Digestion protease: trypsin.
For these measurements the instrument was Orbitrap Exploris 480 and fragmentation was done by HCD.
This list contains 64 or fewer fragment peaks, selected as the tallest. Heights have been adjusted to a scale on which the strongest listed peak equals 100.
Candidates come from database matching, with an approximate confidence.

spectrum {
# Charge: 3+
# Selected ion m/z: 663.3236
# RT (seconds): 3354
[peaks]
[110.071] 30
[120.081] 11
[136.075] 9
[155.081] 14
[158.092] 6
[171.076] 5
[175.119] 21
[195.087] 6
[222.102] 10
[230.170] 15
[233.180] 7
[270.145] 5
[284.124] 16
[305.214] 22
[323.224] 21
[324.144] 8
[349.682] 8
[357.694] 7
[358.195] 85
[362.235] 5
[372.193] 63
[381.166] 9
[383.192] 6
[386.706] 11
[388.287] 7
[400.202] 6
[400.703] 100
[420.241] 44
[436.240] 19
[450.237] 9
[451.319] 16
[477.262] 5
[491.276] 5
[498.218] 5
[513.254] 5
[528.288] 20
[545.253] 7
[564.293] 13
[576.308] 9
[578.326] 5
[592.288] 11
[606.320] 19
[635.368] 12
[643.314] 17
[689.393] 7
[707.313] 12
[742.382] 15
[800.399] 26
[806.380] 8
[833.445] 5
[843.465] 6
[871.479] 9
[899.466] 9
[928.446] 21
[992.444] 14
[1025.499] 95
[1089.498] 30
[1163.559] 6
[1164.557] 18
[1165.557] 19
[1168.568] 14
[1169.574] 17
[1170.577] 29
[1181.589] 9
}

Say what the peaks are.
175.119 y1 +R | 592.288 y6 | 707.313 y7 +D | 806.380 y8 +V | 992.444 y10 +GQ[Deamidated] | 1089.498 y11 +P | 545.253 y11²⁺ | 420.241 b1 +[TMTpro]-D | 606.320 b2 +W | 372.193 b3²⁺ +H | 800.399 b4 +G | 400.703 b4²⁺ | 899.466 b5 +V | 450.237 b5²⁺ | 158.092 y1-NH3 | 528.288 y6-CH4SO | 643.314 y7-CH4SO | 742.382 y8-CH4SO | 928.446 y10-CH4SO | 1025.499 y11-CH4SO | 513.254 y11-CH4SO²⁺ | 1181.589 y13-CH4SO | 1165.557 b8-NH3 | 578.326 a2 | 155.081 int. PG | 195.087 int. HG | 284.124 int. PGQ[Deamidated] | 324.144 int. WH | 381.166 int. WHG | 383.192 int. VPGQ[Deamidated] | 498.218 int. PGQ[Deamidated]VD | 110.071 imm H | 305.214 cleaved tag

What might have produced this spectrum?
  [TMTpro]-DWHGVPGQ[Deamidated]VDAAM[Oxidation]AGR (high)

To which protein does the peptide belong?
Vitronectin (VTN, P04004), residues 338 to 353.

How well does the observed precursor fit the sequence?
The deviation from the calculated m/z of 663.3254 is -2.7 ppm.